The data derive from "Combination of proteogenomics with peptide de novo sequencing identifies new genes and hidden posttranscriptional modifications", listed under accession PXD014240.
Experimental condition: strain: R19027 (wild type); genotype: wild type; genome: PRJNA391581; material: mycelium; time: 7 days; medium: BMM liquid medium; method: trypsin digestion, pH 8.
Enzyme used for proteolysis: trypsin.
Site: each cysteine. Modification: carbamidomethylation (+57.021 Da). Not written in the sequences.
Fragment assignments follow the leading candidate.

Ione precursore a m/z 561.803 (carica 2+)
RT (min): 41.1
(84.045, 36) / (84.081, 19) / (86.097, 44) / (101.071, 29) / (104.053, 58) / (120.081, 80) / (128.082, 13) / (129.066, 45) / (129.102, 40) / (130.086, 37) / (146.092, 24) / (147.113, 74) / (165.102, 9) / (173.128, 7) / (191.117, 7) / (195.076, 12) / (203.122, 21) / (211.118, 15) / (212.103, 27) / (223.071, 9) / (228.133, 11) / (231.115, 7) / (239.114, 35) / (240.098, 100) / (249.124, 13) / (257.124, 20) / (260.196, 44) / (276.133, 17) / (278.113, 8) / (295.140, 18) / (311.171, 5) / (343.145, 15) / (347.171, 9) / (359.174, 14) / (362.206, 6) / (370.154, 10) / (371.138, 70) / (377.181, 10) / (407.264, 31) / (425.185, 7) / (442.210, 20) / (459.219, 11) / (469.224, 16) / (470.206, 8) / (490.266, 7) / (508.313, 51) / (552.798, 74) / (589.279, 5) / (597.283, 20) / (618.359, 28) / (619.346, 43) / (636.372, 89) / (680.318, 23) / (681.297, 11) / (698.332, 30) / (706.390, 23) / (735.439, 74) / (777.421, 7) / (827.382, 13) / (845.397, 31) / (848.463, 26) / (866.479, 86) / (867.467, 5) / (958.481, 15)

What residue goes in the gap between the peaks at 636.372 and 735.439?
The gap is 99.067, which matches valine (V), residue mass 99.068.

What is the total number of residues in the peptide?
9 residues long.

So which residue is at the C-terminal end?
K = lysine.

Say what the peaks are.
- y1 +K, 147.11
- y2 +L, 260.20
- y3 +F, 407.26
- y4 +T, 508.31
- y5 +Q, 636.37
- y6 +V, 735.44
- y7 +M, 866.48
- b2 +QQ, 257.12
- y1-H2O, 129.10
- y1-NH3, 130.09
- y5-H2O, 618.36
- y5-NH3, 619.35
- y7-H2O, 848.46
- b2-H2O, 239.11
- b2-NH3, 240.10
- b3-H2O, 370.15
- b3-NH3, 371.14
- b4-H2O, 469.22
- b4-NH3, 470.21
- b5-H2O, 597.28
- b6-H2O, 698.33
- b7-H2O, 845.40
- b8-H2O, 958.48
- a1, 101.07
- precursor-H2O²⁺, 552.80
- internal MV-CO, 203.12
- internal VQ, 228.13
- internal MV, 231.12
- internal TF, 249.12
- internal QMV, 359.17
- internal TFL, 362.21
- internal QTF, 377.18
- internal QTFL, 490.27
- imm(Q-NH3), 84.05
- imm(K-NH3), 84.08
- imm(L/I), 86.10
- imm(M), 104.05
- imm(F), 120.08

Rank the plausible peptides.
QQMVQTFLK (0.99)

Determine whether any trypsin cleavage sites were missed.
None were missed.

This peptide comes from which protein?
Uncharacterized protein (SMACR_08289, A0A8S8ZPF2), residues 224 to 232.

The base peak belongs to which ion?
That peak, m/z 240.098, is b2-NH3: the first 2 residues (QQ), charge 1+ after loss of ammonia.